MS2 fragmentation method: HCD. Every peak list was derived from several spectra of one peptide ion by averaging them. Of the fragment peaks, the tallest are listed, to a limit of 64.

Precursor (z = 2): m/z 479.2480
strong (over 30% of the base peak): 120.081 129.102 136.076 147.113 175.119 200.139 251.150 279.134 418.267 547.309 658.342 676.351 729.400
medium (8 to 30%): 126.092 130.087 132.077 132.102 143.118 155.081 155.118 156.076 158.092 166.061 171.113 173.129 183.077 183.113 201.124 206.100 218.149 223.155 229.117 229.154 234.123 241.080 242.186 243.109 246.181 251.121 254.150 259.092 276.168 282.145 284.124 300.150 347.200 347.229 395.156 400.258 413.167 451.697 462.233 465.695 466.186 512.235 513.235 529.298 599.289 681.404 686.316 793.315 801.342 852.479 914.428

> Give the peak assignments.
147.113 y1+ +K | 246.181 y2+ +V | 347.229 y3+ +T | 418.267 y4+ +A | 547.309 y5+ +E | 676.351 y6+ +E | 183.077 b2+ +Q[Gln->pyro-Glu]A | 282.145 b3+ +V | 129.102 y1-H2O+ | 130.087 y1-NH3+ | 229.154 y2-NH3+ | 400.258 y4-H2O+ | 201.124 y4-NH3++ | 529.298 y5-H2O+ | 658.342 y6-H2O+ | 155.081 a2+ | 254.150 a3+ | 300.150 AVE internal

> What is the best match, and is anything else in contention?
1. Q[Gln->pyro-Glu]AVEEATVK	almost certain

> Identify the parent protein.
L(+)-tartrate dehydratase subunit alpha (ttdA, P05847), residues 99 to 107.

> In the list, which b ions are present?
b2 and b3.

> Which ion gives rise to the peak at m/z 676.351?
m/z 676.351 corresponds to y6+, i.e. the last 6 residues (EEATVK), charge 1+.

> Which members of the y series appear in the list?
y1, y2, y3, y4, y5 and y6.